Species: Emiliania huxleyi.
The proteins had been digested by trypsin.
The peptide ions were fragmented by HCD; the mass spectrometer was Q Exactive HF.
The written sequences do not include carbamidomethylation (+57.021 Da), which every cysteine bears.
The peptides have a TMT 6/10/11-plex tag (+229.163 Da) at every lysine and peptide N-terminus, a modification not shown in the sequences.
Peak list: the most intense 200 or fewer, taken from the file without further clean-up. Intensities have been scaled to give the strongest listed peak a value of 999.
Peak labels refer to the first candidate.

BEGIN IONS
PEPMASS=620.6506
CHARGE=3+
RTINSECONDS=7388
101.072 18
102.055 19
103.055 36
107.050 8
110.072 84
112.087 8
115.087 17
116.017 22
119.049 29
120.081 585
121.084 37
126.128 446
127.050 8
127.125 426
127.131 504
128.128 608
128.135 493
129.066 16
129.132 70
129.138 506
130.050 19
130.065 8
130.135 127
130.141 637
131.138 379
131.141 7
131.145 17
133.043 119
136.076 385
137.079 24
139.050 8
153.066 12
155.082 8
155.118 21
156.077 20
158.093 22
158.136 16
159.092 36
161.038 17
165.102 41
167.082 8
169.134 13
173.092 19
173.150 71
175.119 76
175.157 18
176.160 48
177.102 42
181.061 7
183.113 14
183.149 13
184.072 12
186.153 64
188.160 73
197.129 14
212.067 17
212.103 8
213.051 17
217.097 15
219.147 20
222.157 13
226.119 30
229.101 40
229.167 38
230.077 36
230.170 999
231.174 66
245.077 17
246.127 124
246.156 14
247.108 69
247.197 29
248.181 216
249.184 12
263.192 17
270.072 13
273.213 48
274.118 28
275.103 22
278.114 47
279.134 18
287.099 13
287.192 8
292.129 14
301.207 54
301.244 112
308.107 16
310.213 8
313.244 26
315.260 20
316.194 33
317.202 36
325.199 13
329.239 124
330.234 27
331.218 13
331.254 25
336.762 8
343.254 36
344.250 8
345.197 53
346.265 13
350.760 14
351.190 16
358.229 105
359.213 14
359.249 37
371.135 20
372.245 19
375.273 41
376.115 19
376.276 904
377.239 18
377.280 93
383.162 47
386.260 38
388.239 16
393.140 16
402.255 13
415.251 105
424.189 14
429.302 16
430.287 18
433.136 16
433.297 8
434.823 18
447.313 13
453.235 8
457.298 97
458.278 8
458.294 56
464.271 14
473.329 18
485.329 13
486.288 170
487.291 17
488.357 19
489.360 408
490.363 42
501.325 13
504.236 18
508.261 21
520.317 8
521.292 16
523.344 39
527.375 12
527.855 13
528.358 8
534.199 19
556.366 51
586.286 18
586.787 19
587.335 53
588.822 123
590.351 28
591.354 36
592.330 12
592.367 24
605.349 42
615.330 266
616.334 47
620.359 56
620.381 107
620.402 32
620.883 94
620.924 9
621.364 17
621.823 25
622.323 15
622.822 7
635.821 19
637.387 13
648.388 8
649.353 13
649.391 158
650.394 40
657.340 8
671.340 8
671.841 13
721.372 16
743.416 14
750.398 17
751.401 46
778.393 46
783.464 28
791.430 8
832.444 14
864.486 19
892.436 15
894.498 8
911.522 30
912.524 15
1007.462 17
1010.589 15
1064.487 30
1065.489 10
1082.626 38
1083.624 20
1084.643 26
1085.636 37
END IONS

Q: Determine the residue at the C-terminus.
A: That is lysine (K).

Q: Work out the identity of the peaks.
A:
376.276 y1
489.360 y2
649.391 y3
325.199 y3^2
358.229 b1
415.251 b2
486.288 b3
615.330 b4
778.393 b5
892.436 b6
1007.462 b7
1064.487 b8
359.249 y1-NH3
330.234 a1
458.294 a3
587.335 a4
750.398 a5
129.066 GA internal
230.077 ND internal
278.114 YN internal
287.099 NDG internal
308.107 FC internal
393.140 YND internal
101.072 Q immonium
102.055 E immonium
120.081 F immonium
133.043 C(cam) immonium
136.076 Y immonium
230.170 cleaved tag
126.128 reporter ion
127.125 reporter ion
127.131 reporter ion
128.128 reporter ion
128.135 reporter ion
129.132 reporter ion
129.138 reporter ion
130.135 reporter ion
130.141 reporter ion
131.138 reporter ion
131.141 reporter ion
131.145 reporter ion
121.084 F immonium M+1
137.079 Y immonium M+1
231.174 cleaved tag M+1
377.280 y1 M+1
487.291 b3 M+1
490.363 y2 M+1
616.334 b4 M+1
650.394 y3 M+1
1065.489 b8 M+1

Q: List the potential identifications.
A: QGAEYNDGFCLK
Estimated confidence: 0.99
Other contenders: none close

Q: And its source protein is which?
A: Uncharacterized protein (EMIHUDRAFT_437431, R1BQ03), residues 371 to 382 (not unique: other genes encoding it, 1).

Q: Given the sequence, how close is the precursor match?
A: The computed m/z is 620.6503; the error is therefore +0.6 ppm.

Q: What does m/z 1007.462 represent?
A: The peak at m/z 1007.462 is assigned to b7, which represents the first 7 residues (QGAEYND), charge 1+.